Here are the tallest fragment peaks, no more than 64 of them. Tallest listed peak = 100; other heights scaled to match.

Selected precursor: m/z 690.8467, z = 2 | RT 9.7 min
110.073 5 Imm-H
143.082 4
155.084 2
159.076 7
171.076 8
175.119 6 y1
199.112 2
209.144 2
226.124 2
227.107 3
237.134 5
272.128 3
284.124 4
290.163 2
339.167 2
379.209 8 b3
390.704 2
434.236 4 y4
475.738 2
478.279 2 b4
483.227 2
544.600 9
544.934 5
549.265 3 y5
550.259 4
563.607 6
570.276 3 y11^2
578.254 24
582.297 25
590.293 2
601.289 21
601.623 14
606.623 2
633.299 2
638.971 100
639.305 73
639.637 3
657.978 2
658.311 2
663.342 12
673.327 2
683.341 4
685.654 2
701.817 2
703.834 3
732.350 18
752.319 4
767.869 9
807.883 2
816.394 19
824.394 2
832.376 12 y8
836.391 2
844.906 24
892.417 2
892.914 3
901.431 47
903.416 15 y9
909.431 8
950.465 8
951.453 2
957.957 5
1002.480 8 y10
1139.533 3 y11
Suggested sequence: LQHVAPADDGTTR [highly likely]
Elemental formula: C57H93N19O21; Monoisotopic mass: 1379.6793 Da; Error: -0.4 ppm; Bond coverage: 7 of 12; Order not shown by the fragments: L1-Q2, P6-D8, G10-T12

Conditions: The sample was obtained from Bos taurus. Recorded for this sample: strain: Holstein; material: rumen epithelium. The proteins had been digested by trypsin. Instrument used: Q Exactive HF. Fragmentation used: HCD.